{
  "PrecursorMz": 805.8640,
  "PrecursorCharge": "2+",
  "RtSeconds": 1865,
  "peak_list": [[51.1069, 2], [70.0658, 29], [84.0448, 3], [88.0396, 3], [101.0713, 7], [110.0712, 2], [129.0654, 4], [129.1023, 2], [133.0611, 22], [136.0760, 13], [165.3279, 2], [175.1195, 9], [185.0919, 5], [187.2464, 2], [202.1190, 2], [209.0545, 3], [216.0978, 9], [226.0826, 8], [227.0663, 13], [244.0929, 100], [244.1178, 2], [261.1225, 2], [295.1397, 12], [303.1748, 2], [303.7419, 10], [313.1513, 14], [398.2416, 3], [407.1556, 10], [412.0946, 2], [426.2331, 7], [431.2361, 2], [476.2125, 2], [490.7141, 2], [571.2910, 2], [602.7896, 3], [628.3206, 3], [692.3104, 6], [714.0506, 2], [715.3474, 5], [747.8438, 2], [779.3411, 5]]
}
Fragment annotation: 175.1195 (y1 +R); 303.1748 (y2 +Q); 431.2361 (y3 +Q); 692.3104 (y6 +GGM[+15.9949]); 779.3411 (y7 +S); 602.7896 (y11 2+); 244.0929 (b2 +DQ); 407.1556 (b3 +Y); 571.2910 (y5-CH4SO); 715.3474 (y7-CH4SO); 226.0826 (b2-H2O); 227.0663 (b2-NH3); 88.0396 (a1); 216.0978 (a2); 185.0919 (internal-PS); 261.1225 (internal-YP); 295.1397 (internal-PSQ-H2O); 313.1513 (internal-PSQ); 426.2331 (internal-PSQL); 476.2125 (internal-QYPS); 70.0658 (Imm-P); 84.0448 (Imm-Q-NH3); 101.0713 (Imm-Q); 136.0760 (Imm-Y)
Candidate: DQYPSQLSGGM[+15.9949]QQR (high, 99%)
PTMs: oxidation on M11 | Molecular formula: C65H103N21O25S | Precursor mass error: -1.3 ppm | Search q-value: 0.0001 | Residues whose order the peaks leave open: D1-Q2, P4-L7, G9-M11

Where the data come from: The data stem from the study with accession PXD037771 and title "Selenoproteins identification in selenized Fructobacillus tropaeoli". The sample was obtained from Fructobacillus tropaeoli. Sample details: strain: CRL 2034; material: cell-free extract; medium: MRSf; time: 24 h growth; extract: size-exclusion chromatography selenium peak fraction, trypsin digest. Enzyme: trypsin. These are HCD spectra acquired on Q Exactive HF.